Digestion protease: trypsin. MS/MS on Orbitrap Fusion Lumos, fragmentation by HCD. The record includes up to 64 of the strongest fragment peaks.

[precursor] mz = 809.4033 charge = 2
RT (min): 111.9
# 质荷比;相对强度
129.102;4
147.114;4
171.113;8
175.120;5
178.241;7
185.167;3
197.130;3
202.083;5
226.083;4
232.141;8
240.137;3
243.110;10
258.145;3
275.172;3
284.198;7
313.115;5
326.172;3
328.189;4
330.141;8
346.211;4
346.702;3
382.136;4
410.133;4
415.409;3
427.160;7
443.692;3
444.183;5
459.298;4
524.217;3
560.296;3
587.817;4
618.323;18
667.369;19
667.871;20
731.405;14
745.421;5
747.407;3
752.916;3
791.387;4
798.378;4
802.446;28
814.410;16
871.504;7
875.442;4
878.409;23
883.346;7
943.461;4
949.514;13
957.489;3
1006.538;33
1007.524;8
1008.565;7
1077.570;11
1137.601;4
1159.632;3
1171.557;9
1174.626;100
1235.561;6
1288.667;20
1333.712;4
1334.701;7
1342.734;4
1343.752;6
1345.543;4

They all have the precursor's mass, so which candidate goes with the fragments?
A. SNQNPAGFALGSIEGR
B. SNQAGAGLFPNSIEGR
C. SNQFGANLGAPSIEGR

It's A: SNQNPAGFALGSIEGR. Matched ions (b and y): 14 for A, 6 for B and 5 for C.

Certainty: high
Identified fragments: 175.120 y1 | 232.141 y2 | 618.323 y6 | 731.405 y7 | 802.446 y8 | 949.514 y9 | 1006.538 y10 | 1077.570 y11 | 1174.626 y12 | 587.817 y12²⁺ | 1288.667 y13 | 202.083 b2 | 330.141 b3 | 444.183 b4 | 313.115 b3-NH3 | 427.160 b4-NH3 | 524.217 b5-NH3 | 171.113 int LG | 240.137 int LGS-H2O | 243.110 int NQ | 258.145 int LGS